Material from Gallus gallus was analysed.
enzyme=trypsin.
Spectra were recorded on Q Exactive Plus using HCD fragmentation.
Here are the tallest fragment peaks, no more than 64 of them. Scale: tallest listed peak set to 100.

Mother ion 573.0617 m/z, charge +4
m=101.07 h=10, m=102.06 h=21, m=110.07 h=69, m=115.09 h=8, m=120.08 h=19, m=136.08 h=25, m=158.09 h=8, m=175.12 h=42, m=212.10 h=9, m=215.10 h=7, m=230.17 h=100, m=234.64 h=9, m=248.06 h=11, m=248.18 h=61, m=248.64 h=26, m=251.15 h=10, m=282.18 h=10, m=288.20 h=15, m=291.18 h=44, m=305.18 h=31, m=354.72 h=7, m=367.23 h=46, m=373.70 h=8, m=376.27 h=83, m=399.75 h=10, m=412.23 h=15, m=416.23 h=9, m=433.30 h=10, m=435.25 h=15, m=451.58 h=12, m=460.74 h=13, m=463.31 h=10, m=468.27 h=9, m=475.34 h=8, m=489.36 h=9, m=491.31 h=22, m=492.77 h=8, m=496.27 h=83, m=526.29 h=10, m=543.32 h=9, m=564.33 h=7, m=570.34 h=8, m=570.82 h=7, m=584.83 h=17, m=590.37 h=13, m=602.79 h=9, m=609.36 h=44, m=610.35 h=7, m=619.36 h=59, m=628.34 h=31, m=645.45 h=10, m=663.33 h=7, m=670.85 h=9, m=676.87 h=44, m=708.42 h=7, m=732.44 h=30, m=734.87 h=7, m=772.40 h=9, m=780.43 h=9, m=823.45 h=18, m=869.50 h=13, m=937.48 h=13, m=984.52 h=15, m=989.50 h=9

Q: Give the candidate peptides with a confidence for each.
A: [+229.1629]-HEIVDNPSALDHLQDK[+229.1629] [firm]

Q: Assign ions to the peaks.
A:
* 101.07 = immonium Q
* 102.06 = immonium E
* 110.07 = immonium H
* 212.10 = internal NP
* 215.10 = internal VD
* 230.17 = cleaved tag
* 248.64 = b2++
* 251.15 = internal HL
* 305.18 = b3++
* 354.72 = b4++
* 367.23 = b1
* 376.27 = y1
* 412.23 = b5++
* 435.25 = y5++
* 451.58 = y10+++
* 460.74 = b6-NH3++
* 468.27 = a2
* 491.31 = y2
* 492.77 = y6++
* 496.27 = b2
* 584.83 = y8++
* 609.36 = b3
* 619.36 = y3
* 628.34 = y9++
* 676.87 = y10++
* 708.42 = b4
* 732.44 = y4
* 823.45 = b5
* 869.50 = y5
* 984.52 = y6

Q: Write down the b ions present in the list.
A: b1, b2, b3, b4 and b5.

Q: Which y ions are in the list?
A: y1, y2, y3, y4, y5, y6, y8, y9 and y10.

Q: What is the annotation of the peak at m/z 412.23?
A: m/z 412.23 is labelled b5++, which refers to the first 5 residues (HEIVD), charge 2+.